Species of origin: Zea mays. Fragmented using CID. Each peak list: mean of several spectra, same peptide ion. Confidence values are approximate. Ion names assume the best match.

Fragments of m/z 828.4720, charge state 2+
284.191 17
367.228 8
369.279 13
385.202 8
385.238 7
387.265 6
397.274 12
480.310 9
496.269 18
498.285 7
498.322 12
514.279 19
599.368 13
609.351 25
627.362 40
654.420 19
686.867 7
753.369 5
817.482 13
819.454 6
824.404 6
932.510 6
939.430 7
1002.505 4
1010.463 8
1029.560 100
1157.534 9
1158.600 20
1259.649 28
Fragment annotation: 387.265 = y3+, 654.420 = y6+, 817.482 = y7+, 932.510 = y8+, 1029.560 = y9+, 1158.600 = y10+, 1259.649 = y11+, 686.867 = y12++, 284.191 = b3+, 397.274 = b4+, 498.322 = b5+, 627.362 = b6+, 1002.505 = b9+, 480.310 = b5-H2O+, 609.351 = b6-H2O+, 369.279 = a4+, 599.368 = a6+, 819.454 = precursor-H2O++, 367.228 = int(PAVV), 385.238 = int(GLIT)
Top hit: LGLITEPDYPAVVLR
Confidence: secure, 99%
Chemical formula: C77H126N18O22 | Monoisotopic mass: 1654.9294 Da | Intensity explained: 81%